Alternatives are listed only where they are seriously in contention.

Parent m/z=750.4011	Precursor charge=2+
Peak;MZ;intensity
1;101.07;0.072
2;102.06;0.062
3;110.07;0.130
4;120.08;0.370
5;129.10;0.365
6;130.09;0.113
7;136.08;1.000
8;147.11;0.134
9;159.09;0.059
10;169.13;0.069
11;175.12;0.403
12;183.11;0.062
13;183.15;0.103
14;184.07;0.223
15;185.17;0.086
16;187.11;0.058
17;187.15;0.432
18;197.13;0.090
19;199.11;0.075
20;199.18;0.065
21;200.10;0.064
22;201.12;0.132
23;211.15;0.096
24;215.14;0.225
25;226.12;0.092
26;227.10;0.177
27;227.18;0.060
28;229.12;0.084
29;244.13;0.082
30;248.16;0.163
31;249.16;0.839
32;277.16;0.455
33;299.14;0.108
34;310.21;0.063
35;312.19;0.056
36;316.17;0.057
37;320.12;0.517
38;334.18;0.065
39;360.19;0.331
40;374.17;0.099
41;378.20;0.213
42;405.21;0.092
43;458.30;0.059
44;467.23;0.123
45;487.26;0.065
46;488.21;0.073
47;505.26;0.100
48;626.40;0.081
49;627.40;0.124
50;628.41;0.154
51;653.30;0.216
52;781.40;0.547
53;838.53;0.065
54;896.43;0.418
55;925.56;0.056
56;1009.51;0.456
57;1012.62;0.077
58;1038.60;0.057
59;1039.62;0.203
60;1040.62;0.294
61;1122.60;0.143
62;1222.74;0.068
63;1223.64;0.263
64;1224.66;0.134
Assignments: 175.12 = y1 +R, 467.23 = y3 +YE, 653.30 = y4 +W, 781.40 = y5 +K, 896.43 = y6 +D, 1009.51 = y7 +L, 505.26 = y7^2, 1122.60 = y8 +I, 1223.64 = y9 +T, 277.16 = b2 +YL, 378.20 = b3 +T, 360.19 = b3-H2O, 249.16 = a2, 187.15 = int LT-CO, 197.13 = int LT-H2O, 199.18 = int IL-CO, 201.12 = int LD-CO, 215.14 = int LT, 227.18 = int IL, 229.12 = int LD, 244.13 = int DK, 102.06 = imm(E), 136.08 = imm(Y), 159.09 = imm(W)
Peptide call: YLTILDKWYER, probability 0.99
Matched intensity: 58%
Bond coverage: 8 of 10
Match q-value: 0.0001
Protein match: V-type proton ATPase catalytic subunit A (vma-1, P11592)
Residues: 453-463
Species: Neurospora crassa
Neutral mass: 1498.788 Da
Residues the ladder does not order: Y1-L2, Y9-E10

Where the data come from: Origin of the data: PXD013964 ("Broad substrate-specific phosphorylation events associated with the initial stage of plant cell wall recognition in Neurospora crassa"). Source organism: Neurospora crassa. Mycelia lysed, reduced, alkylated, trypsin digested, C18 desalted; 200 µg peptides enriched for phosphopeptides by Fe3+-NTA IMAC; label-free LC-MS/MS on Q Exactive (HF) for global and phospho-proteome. The proteins had been digested by trypsin.